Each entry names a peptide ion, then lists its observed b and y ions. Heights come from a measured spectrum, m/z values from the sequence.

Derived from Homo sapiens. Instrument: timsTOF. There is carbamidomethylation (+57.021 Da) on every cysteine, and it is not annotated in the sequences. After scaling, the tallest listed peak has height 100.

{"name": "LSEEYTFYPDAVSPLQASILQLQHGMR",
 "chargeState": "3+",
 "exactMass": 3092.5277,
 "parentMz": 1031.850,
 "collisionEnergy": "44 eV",
 "msms": [[459.209, 82, "b4"], [548.308, 40, "y9++"], [622.272, 63, "b5"], [628.298, 97, "y5"], [723.320, 22, "b6"], [839.956, 67, "y15++"], [870.388, 46, "b7"], [925.009, 88, "y17++"], [1031.049, 100, "y19++"], [1033.451, 35, "b8"], [1112.581, 60, "y20++"], [1186.115, 29, "y21++"], [1236.639, 47, "y22++"], [1591.874, 35, "y14"]]}

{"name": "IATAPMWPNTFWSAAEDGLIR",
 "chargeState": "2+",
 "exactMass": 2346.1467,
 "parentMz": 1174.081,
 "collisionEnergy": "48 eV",
 "msms": [[286.176, 28, "b3"], [288.203, 28, "y2"], [458.309, 28, "y4"], [585.307, 35, "b6"], [702.378, 34, "y6"], [771.386, 66, "b7"], [773.415, 28, "y7"], [844.452, 100, "y8"], [931.484, 49, "y9"], [982.482, 72, "b9"], [1117.564, 14, "y10"], [1230.598, 20, "b11"], [1416.677, 23, "b12"], [1576.775, 25, "y14"]]}

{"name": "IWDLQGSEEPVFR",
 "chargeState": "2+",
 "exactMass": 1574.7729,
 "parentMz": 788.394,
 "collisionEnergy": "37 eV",
 "msms": [[300.171, 52, "b2"], [322.187, 39, "y2"], [415.198, 85, "b3"], [421.256, 66, "y3"], [518.309, 26, "y4"], [528.282, 48, "b4"], [647.351, 41, "y5"], [656.340, 100, "b5"], [713.362, 41, "b6"], [776.394, 20, "y6"], [800.394, 43, "b7"], [863.426, 74, "y7"], [920.447, 56, "y8"], [929.436, 24, "b8"], [1048.506, 38, "y9"], [1058.479, 39, "b9"], [1155.532, 15, "b10"], [1161.590, 28, "y10"], [1276.617, 19, "y11"], [1462.696, 30, "y12"]]}